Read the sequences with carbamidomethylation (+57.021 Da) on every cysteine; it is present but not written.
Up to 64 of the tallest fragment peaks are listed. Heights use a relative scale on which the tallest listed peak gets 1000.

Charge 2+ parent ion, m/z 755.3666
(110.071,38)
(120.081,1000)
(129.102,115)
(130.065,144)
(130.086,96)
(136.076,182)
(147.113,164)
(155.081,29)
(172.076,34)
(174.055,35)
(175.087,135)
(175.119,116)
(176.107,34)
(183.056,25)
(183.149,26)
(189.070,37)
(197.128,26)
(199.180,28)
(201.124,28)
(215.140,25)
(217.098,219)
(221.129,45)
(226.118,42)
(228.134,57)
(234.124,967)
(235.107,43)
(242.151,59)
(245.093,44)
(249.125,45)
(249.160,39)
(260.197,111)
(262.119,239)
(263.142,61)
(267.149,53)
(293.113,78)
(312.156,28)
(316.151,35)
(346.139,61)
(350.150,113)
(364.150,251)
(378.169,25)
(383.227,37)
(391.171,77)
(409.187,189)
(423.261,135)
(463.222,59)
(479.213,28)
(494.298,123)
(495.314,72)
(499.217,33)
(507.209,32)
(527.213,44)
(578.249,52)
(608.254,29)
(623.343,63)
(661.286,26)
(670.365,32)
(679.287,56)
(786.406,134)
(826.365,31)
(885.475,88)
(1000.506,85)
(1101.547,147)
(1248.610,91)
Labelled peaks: {"y1": 147.113, "y2": 260.197, "y3": 423.261, "y4": 494.298, "y5": 623.343, "y6": 786.406, "y7": 885.475, "y8": 1000.506, "y9": 1101.547, "y10": 1248.610, "b2": 262.119, "b3": 409.187, "y1-18": 129.102, "y1-17": 130.086, "b2-17": 245.093, "a2": 234.124, "int(FT-28)": 221.129, "int(AY)": 235.107, "int(FT)": 249.125, "int(YE)": 293.113, "int(TDV)": 316.151, "int(FTD-18)": 346.139, "int(FTD)": 364.150, "int(DVY)": 378.169, "int(FTDV)": 463.222, "int(TDVY)": 479.213, "int(DVYE)": 507.209, "int(YEAY)": 527.213, "imm F": 120.081, "imm Y": 136.076}
Top hit: NFFTDVYEAYIK, near certain, 99%
PTMs: none
Molecular formula: C73H100N14O21
Precursor error: -0.1 ppm
Backbone bonds with an ion: 10 of 11
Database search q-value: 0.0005
Species: Spodoptera frugiperda
Observed mass: 1508.719 Da
Residues whose order the peaks leave open: N1-F2

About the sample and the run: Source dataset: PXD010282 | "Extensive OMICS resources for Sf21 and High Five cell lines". Species listed for the study: Spodoptera frugiperda and Trichoplusia ni. Recorded for this sample: strain: Sf21; material: cells; extract: tryptic peptides, high pH reversed-phase prefractionated; method: MaxQuant Andromeda peak list, HCD FTMS. Peptides were produced with trypsin as the protease. Multiply charged fragments may be listed at their singly charged m/z, since the data were charge-deconvoluted.